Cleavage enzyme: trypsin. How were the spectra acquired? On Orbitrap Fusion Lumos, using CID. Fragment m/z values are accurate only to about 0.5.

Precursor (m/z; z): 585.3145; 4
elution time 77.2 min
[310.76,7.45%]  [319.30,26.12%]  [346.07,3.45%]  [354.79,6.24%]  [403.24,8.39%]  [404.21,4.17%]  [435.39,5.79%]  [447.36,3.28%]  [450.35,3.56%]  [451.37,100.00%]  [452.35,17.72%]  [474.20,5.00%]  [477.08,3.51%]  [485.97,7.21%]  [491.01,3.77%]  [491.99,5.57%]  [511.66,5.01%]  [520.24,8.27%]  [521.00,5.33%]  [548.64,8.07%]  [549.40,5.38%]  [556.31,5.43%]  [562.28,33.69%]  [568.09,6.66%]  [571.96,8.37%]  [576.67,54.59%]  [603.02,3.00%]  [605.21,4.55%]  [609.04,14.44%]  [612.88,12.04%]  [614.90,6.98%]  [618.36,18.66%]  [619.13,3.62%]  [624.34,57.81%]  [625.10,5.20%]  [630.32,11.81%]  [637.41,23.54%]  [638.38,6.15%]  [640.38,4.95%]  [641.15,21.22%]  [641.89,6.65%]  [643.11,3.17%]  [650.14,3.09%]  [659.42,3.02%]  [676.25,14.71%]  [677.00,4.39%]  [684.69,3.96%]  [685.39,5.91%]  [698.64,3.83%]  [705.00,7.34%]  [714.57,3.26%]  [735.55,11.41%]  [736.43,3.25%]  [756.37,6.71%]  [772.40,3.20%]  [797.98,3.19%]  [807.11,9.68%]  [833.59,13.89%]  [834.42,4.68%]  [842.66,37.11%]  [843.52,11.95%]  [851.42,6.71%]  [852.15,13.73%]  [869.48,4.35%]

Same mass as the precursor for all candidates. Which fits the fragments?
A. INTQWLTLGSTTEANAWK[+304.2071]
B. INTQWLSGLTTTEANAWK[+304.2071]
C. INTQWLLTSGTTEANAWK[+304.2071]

Candidate C. The counts of b and y ions that match are 11 for A, 11 for B and 14 for C.

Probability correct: 0.99
Peak labels: 451.37: y1; 637.41: y2; 319.30: y2(2+); 562.28: y7(2+); 612.88: y8(2+); 641.15: y9(2+); 735.55: y11(2+); 756.37: b6; 869.48: b7; 520.24: b9-H2O(2+); 807.11: b15-H2O(2+); 842.66: b16-H2O(2+); 452.35: y1 isotope; 638.38: y2 isotope